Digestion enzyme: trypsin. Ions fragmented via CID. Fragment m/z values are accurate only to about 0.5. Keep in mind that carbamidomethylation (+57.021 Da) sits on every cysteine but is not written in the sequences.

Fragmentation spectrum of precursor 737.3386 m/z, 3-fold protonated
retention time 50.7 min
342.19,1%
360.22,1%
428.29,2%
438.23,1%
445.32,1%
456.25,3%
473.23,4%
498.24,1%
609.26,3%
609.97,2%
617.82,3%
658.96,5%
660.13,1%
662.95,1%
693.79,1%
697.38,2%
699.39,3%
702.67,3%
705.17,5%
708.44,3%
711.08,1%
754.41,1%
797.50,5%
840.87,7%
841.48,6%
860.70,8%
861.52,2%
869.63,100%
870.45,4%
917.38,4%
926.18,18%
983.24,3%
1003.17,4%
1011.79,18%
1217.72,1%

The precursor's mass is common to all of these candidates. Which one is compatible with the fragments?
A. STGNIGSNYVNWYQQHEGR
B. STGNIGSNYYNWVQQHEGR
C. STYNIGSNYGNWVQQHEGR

Candidate A: STGNIGSNYVNWYQQHEGR. b and y ions that find a matching peak: 14 for A, 11 for B and 3 for C.

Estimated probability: 0.99
Peaks accounted for:
869.63,y14(2+)
1011.79,y17(2+)
926.18,y15(2+)
860.70,y14-H2O(2+)
840.87,y13(2+)
658.96,y10(2+)
797.50,y12(2+)
917.38,y7
473.23,b5
456.25,b5-NH3
983.24,y16(2+)
617.82,y15(3+)
708.44,y18(3+)